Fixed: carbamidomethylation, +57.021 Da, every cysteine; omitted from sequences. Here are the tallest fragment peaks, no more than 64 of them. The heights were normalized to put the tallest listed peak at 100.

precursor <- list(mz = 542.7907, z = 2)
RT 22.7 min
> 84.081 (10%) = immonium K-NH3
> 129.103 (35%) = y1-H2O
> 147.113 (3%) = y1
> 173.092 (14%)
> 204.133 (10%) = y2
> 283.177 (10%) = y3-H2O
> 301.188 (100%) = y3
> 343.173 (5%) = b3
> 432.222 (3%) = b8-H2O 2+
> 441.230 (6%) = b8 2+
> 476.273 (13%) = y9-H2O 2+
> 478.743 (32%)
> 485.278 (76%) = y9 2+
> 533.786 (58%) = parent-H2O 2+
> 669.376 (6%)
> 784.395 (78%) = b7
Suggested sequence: DAREPSKPGK (confident, 99%)
Modifications: none; Precursor error: -0.4 ppm; Matched intensity: 89%; Bonds covered: 5 of 9; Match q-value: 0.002; Species: Pseudomonas putida; Precursor neutral mass: 1083.567 Da

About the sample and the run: Organism of origin: Pseudomonas putida KT2440. Sample conditions: strain: PaW85 (KT2440 isogenic); material: whole cells; genotype: truA deletion; medium: M9 glucose + casamino acids; time: mid-log phase. Protease used: trypsin. The experiment used LTQ Orbitrap XL as its mass spectrometer.